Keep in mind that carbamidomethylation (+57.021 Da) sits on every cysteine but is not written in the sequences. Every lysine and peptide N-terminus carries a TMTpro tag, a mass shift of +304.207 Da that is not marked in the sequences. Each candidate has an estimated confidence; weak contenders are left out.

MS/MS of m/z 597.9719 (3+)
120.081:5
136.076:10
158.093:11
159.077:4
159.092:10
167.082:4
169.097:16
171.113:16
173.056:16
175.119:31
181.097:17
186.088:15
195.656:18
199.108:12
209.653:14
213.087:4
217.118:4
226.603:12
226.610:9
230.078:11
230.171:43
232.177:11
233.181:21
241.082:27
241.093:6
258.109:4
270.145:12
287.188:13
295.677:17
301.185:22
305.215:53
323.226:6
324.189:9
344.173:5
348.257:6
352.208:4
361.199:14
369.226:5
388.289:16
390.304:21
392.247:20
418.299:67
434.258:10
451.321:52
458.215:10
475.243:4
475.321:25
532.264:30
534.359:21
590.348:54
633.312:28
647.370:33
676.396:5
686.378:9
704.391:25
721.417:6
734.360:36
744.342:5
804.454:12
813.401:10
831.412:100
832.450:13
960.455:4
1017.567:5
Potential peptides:
1. IGDGGQEPTTGNWR - 99%
Mods: only the fixed ones | Chemical formula: C70[13C]7H119N21[15N]2O26 | Theoretical neutral mass: 1790.8872 Da | Error: +3.7 ppm | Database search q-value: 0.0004 | Organism: Rattus norvegicus
Fragment matches: y1-17 158.09, int(TG) 159.08, W immonium 159.09, int(PT-28) 171.11, int(GD) 173.06, y1 175.12, int(PT-18) 181.10, int(GQ) 186.09, int(PT) 199.11, int(GDG) 230.08, int(QE) 258.11, tag ion 305.22, y2-17 344.17, y2 361.20, a1 390.30, b1 418.30, y3-17 458.22, y3 475.24, b2 475.32, y4 532.26, b3 590.35, y5 633.31, b4 647.37, a5 676.40, b5-18 686.38, b5 704.39, y6 734.36, a6 804.45, y7-18 813.40, y7 831.41, b6 832.45, y8 960.46

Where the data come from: The sample material stems from Rattus norvegicus. Sample conditions: material: whole brain. The sample was digested using trypsin. These are HCD spectra acquired on Orbitrap Fusion.